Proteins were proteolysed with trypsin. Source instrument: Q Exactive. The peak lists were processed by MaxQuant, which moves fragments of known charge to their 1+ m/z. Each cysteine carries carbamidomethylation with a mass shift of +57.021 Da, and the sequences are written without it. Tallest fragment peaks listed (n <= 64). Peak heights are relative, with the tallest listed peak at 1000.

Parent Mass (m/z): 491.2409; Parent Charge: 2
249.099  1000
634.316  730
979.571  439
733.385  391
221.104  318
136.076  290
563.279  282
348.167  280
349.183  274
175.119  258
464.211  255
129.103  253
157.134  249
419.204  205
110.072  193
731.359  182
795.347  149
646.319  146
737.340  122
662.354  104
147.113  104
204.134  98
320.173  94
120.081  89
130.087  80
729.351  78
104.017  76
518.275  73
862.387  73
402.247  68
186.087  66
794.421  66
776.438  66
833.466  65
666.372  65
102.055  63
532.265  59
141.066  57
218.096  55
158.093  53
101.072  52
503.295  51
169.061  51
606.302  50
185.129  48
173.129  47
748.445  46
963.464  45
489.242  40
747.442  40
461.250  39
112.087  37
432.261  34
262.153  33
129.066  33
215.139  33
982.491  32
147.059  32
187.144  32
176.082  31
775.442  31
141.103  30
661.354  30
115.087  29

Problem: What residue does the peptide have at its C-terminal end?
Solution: It is arginine (R).

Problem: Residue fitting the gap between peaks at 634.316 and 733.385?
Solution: The distance between the peaks is 99.069, which fits the residue mass of valine (V), 99.068.

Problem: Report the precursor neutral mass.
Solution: Result 980.467 Da; calc: (m/z − 1.00728) × 2.

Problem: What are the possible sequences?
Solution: [-17.0265]-QHVAVDSSR - 99%

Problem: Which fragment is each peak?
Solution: [(175.119, "y1"), (262.153, "y2"), (349.183, "y3"), (464.211, "y4"), (563.279, "y5"), (634.316, "y6"), (733.385, "y7"), (249.099, "b2"), (348.167, "b3"), (419.204, "b4"), (518.275, "b5"), (158.093, "y1-NH3"), (221.104, "a2"), (320.173, "a3"), (101.072, "Imm-Q"), (110.072, "Imm-H"), (112.087, "Imm-R-NH3")]

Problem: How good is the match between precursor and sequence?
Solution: Referenced to the computed m/z of 491.2411, the error is -0.3 ppm.

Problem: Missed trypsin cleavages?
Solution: No.

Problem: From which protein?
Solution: Uncharacterized protein (Tb07.22O10.840, Q57XL0), residues 405 to 413.

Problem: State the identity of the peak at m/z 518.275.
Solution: The identity of the m/z 518.275 peak is b5: the first 5 residues (QHVAV), charge 1+.